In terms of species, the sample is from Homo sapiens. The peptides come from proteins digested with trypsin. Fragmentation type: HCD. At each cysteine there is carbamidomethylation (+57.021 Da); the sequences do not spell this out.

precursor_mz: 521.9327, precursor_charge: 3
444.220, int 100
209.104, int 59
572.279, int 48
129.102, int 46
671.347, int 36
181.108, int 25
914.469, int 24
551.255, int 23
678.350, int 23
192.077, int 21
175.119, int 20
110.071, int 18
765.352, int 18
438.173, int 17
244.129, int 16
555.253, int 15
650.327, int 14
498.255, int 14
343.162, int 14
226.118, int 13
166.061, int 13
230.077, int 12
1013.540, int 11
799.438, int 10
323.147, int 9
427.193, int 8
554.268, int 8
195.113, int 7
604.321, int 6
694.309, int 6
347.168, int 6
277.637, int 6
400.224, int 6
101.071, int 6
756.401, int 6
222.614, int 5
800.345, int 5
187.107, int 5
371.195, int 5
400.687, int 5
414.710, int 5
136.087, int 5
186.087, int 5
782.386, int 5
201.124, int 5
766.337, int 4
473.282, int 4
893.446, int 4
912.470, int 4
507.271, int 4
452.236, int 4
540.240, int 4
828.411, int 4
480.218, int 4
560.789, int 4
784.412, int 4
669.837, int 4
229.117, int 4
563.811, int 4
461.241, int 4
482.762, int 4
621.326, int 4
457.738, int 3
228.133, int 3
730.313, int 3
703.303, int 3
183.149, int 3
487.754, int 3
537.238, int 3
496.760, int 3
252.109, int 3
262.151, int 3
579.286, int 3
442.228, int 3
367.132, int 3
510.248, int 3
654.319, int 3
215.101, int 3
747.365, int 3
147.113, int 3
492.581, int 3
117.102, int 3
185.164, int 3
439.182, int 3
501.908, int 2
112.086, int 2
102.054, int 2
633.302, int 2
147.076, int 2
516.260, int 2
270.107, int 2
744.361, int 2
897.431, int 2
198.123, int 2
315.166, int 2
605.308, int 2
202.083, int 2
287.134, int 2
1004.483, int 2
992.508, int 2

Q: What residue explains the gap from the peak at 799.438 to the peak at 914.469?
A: The separation is 115.031, consistent with aspartate (D) at residue mass 115.027.

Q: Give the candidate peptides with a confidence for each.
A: AHNDLVDKVQPGDR
Certainty: 99%

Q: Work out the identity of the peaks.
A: [(101.07, "immonium Q"), (110.07, "immonium H"), (112.09, "immonium R-NH3"), (175.12, "y1"), (181.11, "a2"), (187.11, "internal VD-CO"), (198.12, "internal QP-CO"), (201.12, "internal DL-CO"), (202.08, "internal ND-CO"), (209.10, "b2"), (215.10, "internal VD"), (222.61, "y4(2+)"), (226.12, "internal QP"), (228.13, "internal VQ"), (229.12, "internal DL"), (230.08, "internal ND"), (244.13, "internal DK"), (252.11, "internal HN"), (270.11, "internal PGD"), (277.64, "y5-H2O(2+)"), (323.15, "b3"), (343.16, "internal NDL"), (347.17, "y3"), (400.22, "y7(2+)"), (427.19, "y4-NH3"), (438.17, "b4"), (442.23, "internal NDLV"), (444.22, "y4"), (457.74, "y8(2+)"), (480.22, "internal HNDL"), (487.75, "b9-H2O(2+)"), (496.76, "b9(2+)"), (498.26, "y13(3+)"), (507.27, "y9(2+)"), (516.26, "precursor-NH3(3+)"), (551.26, "b5"), (554.27, "y5-H2O"), (555.25, "y5-NH3"), (560.79, "b10(2+)"), (563.81, "y10(2+)"), (572.28, "y5"), (621.33, "y11(2+)"), (633.30, "b6-NH3"), (650.33, "b6"), (654.32, "y6-NH3"), (669.84, "y12-NH3(2+)"), (671.35, "y6"), (678.35, "y12(2+)"), (765.35, "b7"), (799.44, "y7"), (893.45, "b8"), (897.43, "y8-NH3"), (914.47, "y8"), (992.51, "b9"), (1013.54, "y9")]